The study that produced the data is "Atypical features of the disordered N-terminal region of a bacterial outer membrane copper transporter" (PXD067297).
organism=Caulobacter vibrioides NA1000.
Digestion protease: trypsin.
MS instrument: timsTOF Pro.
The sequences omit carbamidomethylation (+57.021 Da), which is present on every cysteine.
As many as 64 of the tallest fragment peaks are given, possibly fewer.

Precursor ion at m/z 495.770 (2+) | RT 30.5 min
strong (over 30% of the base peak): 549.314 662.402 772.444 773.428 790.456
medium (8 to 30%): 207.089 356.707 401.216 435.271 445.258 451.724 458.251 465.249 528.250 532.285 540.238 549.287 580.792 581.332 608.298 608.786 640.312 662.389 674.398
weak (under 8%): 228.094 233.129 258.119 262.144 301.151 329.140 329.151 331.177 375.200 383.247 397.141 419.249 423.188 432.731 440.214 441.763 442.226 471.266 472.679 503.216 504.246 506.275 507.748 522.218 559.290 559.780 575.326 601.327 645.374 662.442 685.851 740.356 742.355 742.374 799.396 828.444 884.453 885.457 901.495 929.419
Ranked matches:
1. AEQLNFIR 98%
Modifications: none
Formula: C44H71N13O13
Theoretical neutral mass: 989.5294 Da
Intensity explained: 42%
From protein: UvrABC system protein A (uvrA, A0A0H3CB72)
Organism: Caulobacter vibrioides
Measured neutral mass: 989.525 Da
Labelled peaks:
a3: 301.151
b3: 329.140
int LNF: 375.200
y3: 435.271
b4: 442.226
y4-NH3: 532.285
y4: 549.314
y5-NH3: 645.374
y5: 662.402
y6-NH3: 773.428
y6: 790.456
b7-NH3: 799.396
y7-H2O: 901.495